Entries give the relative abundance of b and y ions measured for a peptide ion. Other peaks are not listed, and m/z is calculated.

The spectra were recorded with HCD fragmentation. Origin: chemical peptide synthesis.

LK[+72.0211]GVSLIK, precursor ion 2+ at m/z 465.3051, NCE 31
147.113 | 45 "y1"
260.197 | 22 "y2"
314.207 | 36 "b2"
371.229 | 7 "b3"
373.281 | 1 "y3"
392.252 | 2 "b7++"
408.763 | 18 "y7++"
460.313 | 7 "y4"
470.297 | 12 "b4"
557.329 | 5 "b5"
559.381 | 8 "y5"
616.403 | 100 "y6"
670.413 | 17 "b6"
816.519 | 51 "y7"

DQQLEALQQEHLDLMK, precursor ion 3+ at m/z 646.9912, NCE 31
147.113 | 81 "y1"
244.093 | 100 "b2"
278.153 | 26 "y2"
310.178 | 1 "y5++"
372.151 | 45 "b3"
378.707 | 1 "y6++"
391.237 | 23 "y3"
443.229 | 10 "y7++"
485.235 | 10 "b4"
506.264 | 20 "y4"
507.258 | 18 "y8++"
571.287 | 31 "y9++"
619.348 | 7 "y5"
627.829 | 37 "y10++"
663.348 | 44 "y11++"
685.315 | 3 "b6"
727.869 | 21 "y12++"
756.407 | 31 "y6"
784.411 | 23 "y13++"
885.450 | 21 "y7"
1013.508 | 23 "y8"
1141.567 | 24 "y9"
1254.651 | 13 "y10"
1454.731 | 5 "y12"

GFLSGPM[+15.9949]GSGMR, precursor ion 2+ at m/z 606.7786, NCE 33
175.119 | 100 "y1"
205.097 | 54 "b2"
318.181 | 23 "b3"
376.165 | 57 "y7++"
404.676 | 29 "y8++"
405.213 | 9 "b4"
448.192 | 16 "y9++"
450.213 | 9 "y4"
507.234 | 38 "y5"
654.270 | 21 "y6"
751.323 | 44 "y7"
808.344 | 61 "y8"
895.376 | 78 "y9"
1008.460 | 22 "y10"

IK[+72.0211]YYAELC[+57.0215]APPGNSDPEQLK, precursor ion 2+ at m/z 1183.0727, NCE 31
147.113 | 5 "y1"
260.197 | 1 "y2"
314.207 | 39 "b2"
388.255 | 1 "y3"
477.271 | 33 "b3"
517.298 | 1 "y4"
591.293 | 3 "y11++"
614.351 | 40 "y5"
640.334 | 11 "b4"
689.839 | 1 "b11++"
711.371 | 9 "b5"
729.378 | 1 "y6"
816.410 | 2 "y7"
840.414 | 16 "b6"
930.453 | 4 "y8"
953.498 | 5 "b7"
987.474 | 10 "y9"
1053.478 | 2 "b18++"
1084.527 | 7 "y10"
1181.580 | 100 "y11"
1252.617 | 16 "y12"